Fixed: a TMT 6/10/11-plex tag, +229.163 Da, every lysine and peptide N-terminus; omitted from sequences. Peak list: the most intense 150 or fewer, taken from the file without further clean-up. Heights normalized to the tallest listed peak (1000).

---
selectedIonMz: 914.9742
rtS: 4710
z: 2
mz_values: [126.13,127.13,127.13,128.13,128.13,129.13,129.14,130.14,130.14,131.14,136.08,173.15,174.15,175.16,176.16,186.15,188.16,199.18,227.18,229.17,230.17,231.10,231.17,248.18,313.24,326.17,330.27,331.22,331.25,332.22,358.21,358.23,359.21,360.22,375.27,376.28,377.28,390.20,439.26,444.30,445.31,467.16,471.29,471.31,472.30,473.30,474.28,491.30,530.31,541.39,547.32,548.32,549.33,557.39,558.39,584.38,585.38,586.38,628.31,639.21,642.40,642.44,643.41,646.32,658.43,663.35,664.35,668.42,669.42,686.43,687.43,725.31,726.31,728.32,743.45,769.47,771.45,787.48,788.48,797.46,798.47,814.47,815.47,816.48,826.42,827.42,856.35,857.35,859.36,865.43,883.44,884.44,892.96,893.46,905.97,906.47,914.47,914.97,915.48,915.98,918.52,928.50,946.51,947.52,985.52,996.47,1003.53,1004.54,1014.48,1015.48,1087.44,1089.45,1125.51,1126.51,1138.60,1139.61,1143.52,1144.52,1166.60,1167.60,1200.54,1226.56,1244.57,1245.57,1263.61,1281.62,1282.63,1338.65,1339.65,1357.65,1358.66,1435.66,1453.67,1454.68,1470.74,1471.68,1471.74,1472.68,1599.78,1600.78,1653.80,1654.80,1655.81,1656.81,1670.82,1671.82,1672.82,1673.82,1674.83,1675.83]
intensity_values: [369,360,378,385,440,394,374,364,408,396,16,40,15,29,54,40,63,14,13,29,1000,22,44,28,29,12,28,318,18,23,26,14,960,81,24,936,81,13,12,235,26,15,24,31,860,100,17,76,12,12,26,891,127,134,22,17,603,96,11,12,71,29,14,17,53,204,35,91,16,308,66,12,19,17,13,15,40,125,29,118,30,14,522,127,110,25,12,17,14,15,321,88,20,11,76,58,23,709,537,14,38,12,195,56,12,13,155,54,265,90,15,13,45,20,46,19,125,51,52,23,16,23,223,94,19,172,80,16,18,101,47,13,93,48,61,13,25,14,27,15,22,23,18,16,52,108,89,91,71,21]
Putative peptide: ELLTEMGYDGDK (0.99)
Calculated mass: 1827.9330 Da
Precursor mass error: +0.5 ppm
Intensity explained: 91%
Residues whose order the peaks leave open: none
Fragment assignments:
- 126.13: reporter
- 127.13: reporter
- 127.13: reporter
- 128.13: reporter
- 128.13: reporter
- 129.13: reporter
- 129.14: reporter
- 130.14: reporter
- 130.14: reporter
- 131.14: reporter
- 136.08: imm. Y
- 199.18: int LL-CO
- 227.18: int LL
- 230.17: cleaved tag
- 231.10: int TE
- 231.17: cleaved tag 13C
- 331.22: a1
- 332.22: a1 13C
- 359.21: b1
- 360.22: b1 13C
- 376.28: y1
- 377.28: y1 13C
- 444.30: a2
- 445.31: a2 13C
- 467.16: int MGYD
- 472.30: b2
- 473.30: b2 13C
- 474.28: y2-NH3
- 491.30: y2
- 530.31: y3-H2O
- 548.32: y3
- 549.33: y3 13C
- 557.39: a3
- 558.39: a3 13C
- 585.38: b3
- 586.38: b3 13C
- 646.32: y4-NH3
- 658.43: a4
- 663.35: y4
- 664.35: y4 13C
- 668.42: b4-H2O
- 669.42: b4-H2O 13C
- 686.43: b4
- 687.43: b4 13C
- 787.48: a5
- 788.48: a5 13C
- 797.46: b5-H2O
- 798.47: b5-H2O 13C
- 815.47: b5
- 816.48: b5 13C
- 826.42: y5
- 827.42: y5 13C
- 865.43: y6-H2O
- 883.44: y6
- 884.44: y6 13C
- 905.97: parent-H2O++
- 906.47: parent-H2O++ 13C
- 914.97: parent++
- 915.48: parent++ 13C
- 915.98: parent++ 13C2
- 918.52: a6
- 928.50: b6-H2O
- 946.51: b6
- 947.52: b6 13C
- 985.52: b7-H2O
- 996.47: y7-H2O
- 1003.53: b7
- 1004.54: b7 13C
- 1014.48: y7
- 1015.48: y7 13C
- 1125.51: y8-H2O
- 1126.51: y8-H2O 13C
- 1138.60: a8
- 1139.61: a8 13C
- 1143.52: y8
- 1144.52: y8 13C
- 1166.60: b8
- 1167.60: b8 13C
- 1226.56: y9-H2O
- 1244.57: y9
- 1245.57: y9 13C
- 1263.61: b9-H2O
- 1281.62: b9
- 1282.63: b9 13C
- 1338.65: b10
- 1339.65: y10-H2O
- 1357.65: y10
- 1358.66: y10 13C
- 1435.66: b11-H2O
- 1453.67: b11
- 1454.68: b11 13C
- 1470.74: y11
- 1471.74: y11 13C

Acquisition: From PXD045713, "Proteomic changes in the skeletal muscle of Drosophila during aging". The biological source of the sample is Drosophila melanogaster. Experimental condition: run type: fraction series; strain: w1118; material: thorax (skeletal muscle), male; mixed conditions: age 1 week and 8 weeks; fraction: 12. The digesting enzyme was trypsin. Spectra were recorded on Orbitrap Fusion using HCD fragmentation.